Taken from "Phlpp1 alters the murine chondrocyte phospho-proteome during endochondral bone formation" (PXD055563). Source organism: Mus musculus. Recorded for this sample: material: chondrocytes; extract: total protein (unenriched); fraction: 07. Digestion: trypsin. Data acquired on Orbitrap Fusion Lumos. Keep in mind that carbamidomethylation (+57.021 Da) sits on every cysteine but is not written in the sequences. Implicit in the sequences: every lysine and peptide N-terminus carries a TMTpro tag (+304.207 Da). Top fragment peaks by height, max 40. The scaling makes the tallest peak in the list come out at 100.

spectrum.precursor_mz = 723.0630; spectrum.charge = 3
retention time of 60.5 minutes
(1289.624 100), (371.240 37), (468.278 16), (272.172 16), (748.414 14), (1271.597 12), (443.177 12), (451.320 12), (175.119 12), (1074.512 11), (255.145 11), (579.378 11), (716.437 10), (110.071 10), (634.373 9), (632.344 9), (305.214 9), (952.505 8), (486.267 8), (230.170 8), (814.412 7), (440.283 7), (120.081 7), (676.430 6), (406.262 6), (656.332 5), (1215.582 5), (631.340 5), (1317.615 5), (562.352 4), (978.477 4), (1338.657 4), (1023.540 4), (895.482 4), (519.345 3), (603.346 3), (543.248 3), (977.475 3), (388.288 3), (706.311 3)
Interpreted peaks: 451.320 [y1 +K], 579.378 [y2 +Q], 716.437 [y3 +H], 406.262 [b1 +T], 519.345 [b2 +I], 634.373 [b3 +D], 748.414 [b4 +N], 895.482 [b5 +F], 952.505 [b6 +G], 1023.540 [b7 +A], 1338.657 [b11], 562.352 [y2-NH3], 110.071 [immonium H], 120.081 [immonium F], 305.214 [cleaved tag]
Hits:
1. TIDNFGASGGNLHQK: very high
Formula: C82[13C]14H153N23[15N]4O29
Monoisotopic mass: 2166.1679 Da
Precursor mass error: -0.3 ppm
Intensity explained: 27%
Backbone bonds with an ion: 11 of 14
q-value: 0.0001
Order not shown by the fragments: S8-N11